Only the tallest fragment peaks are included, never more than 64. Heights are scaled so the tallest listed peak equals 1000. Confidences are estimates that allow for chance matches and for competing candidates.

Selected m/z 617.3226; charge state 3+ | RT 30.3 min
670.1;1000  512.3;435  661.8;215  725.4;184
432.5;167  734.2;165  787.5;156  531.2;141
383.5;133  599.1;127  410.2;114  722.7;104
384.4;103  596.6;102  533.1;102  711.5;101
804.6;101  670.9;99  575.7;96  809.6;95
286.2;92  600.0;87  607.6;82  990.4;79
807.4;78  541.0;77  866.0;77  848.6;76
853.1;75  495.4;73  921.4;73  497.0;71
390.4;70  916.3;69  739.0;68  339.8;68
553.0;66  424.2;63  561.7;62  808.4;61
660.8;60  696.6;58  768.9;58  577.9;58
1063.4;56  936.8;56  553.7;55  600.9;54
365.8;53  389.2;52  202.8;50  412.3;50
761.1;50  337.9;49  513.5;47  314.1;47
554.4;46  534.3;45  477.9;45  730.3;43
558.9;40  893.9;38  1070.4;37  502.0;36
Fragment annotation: y5 at 531.2 | y7 +AQ at 730.3 | y8 +G at 787.5 | y10^2 +SQ at 502.0 | y14^2 at 670.1 | y15^2 +Q at 734.2 | b6 at 512.3 | b10 at 848.6 | b14^2 at 596.6 | y4-H2O at 412.3 | b6-NH3 at 495.4 | b6+i at 513.5
Candidates, best first:
- AGLAAQPPAASQGAQTPGEK	strong
Modified residues: none
Theoretical neutral mass: 1848.9330 Da
Share of listed intensity explained: 36%
Cleavages seen: 7 of 19
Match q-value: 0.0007
Protein match: SAYSvFN domain-containing protein 1 (SAYSD1, Q9NPB0)
Position in protein: 15-34
Residues whose order the peaks leave open: A1-A5, P7-A10, S11-Q12, T16-K20

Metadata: Sample species: Homo sapiens. Experimental condition: strain: ABC-1; material: cells; health: lung adenocarcinoma. Protein cleavage by trypsin. Spectra were acquired by CID fragmentation; the instrument was LTQ Orbitrap. Fragments were measured at unit resolution, so match them within 0.5 m/z.